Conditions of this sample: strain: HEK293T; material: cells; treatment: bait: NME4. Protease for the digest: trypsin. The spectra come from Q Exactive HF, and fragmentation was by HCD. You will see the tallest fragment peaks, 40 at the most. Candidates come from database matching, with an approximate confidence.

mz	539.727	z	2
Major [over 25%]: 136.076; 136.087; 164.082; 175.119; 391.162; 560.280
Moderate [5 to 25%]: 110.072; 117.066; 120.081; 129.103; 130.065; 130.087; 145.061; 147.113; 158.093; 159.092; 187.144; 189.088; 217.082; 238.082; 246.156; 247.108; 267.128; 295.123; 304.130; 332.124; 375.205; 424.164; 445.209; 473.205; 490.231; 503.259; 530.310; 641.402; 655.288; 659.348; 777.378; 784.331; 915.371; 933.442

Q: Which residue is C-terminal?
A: Residue: arginine (R).

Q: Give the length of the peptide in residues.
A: 8 residues.

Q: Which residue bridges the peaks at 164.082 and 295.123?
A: The residue matching the gap of 131.041 is methionine (M), residue mass 131.040.

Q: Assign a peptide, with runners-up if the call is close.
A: [+26.0157]-HMEMYADR
How sure: 0.85

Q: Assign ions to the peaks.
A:
110.072 → H immonium
136.076 → Y immonium
136.087 → a1
158.093 → y1-NH3
164.082 → b1
175.119 → y1
267.128 → a2
295.123 → b2
424.164 → b3
655.288 → y5
784.331 → y6
915.371 → y7